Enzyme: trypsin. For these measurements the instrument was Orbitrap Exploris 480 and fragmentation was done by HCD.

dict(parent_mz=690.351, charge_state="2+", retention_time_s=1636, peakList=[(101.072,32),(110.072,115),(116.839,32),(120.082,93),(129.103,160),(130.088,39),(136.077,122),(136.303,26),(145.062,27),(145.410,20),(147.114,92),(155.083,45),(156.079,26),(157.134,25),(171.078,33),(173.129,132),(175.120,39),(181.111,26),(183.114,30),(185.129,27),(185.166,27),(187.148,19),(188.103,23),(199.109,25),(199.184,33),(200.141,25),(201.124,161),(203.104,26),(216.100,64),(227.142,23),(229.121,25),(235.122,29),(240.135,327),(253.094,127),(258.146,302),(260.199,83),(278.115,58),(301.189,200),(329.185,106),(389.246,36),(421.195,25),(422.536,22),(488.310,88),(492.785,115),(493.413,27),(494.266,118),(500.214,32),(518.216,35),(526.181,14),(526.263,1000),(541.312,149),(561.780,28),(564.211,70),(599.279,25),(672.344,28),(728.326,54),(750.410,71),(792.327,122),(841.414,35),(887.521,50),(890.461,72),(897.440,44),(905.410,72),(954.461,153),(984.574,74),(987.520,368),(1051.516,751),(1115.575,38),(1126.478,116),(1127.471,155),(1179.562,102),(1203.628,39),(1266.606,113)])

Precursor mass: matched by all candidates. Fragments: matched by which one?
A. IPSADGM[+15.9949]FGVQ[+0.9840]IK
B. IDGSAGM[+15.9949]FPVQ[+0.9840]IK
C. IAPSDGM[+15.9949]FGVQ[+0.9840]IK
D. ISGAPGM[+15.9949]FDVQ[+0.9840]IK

The answer is D.

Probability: 0.99
Identified fragments: F immonium 120.08 | y1-H2O 129.10 | y1-NH3 130.09 | internal-SG 145.06 | y1 147.11 | internal-PG 155.08 | a2 173.13 | b2-H2O 183.11 | b2 201.12 | internal-SGA 216.10 | internal-VQ[+0.9840] 229.12 | b3-H2O 240.14 | b3 258.15 | y2 260.20 | a4 301.19 | b4 329.19 | y3 389.25 | y4 488.31 | y9-CH4SO^2 494.27 | y9^2 526.26 | y10^2 561.78 | internal-PGM[+15.9949]FD 564.21 | y6 750.41 | y8-CH4SO 890.46 | y7 897.44 | y8 954.46 | y9-CH4SO 987.52 | y9 1051.52 | y11-CH4SO 1115.58 | y11 1179.56 | y12 1266.61